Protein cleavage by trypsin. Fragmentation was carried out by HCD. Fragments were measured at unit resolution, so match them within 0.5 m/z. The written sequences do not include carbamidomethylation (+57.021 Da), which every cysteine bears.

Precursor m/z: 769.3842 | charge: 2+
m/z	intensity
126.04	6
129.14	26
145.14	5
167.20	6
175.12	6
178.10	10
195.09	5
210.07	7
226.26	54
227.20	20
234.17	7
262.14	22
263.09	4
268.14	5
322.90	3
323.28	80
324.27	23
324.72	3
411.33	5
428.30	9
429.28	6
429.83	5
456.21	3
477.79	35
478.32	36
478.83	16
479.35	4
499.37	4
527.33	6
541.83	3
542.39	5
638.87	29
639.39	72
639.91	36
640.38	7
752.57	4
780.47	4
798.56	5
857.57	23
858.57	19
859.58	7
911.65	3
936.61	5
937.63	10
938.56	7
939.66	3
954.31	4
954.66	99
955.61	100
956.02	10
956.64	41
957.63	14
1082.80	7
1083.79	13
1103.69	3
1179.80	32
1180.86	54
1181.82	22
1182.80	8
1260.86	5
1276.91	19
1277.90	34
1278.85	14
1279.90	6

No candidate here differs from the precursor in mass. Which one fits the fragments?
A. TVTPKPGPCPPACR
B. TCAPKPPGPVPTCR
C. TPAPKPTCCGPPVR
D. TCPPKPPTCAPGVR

D, that is, TCPPKPPTCAPGVR.

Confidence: 99%
What each peak is:
175.12 y1
499.37 y5
857.57 y8
954.66 y9
477.79 y9++
1082.80 y10
541.83 y10++
1179.80 y11
1276.91 y12
638.87 y12++
262.14 b2
456.21 b4
411.33 y4-NH3
936.61 y9-H2O
937.63 y9-NH3
234.17 a2
428.30 y4 or a4
938.56 y9-NH3 13C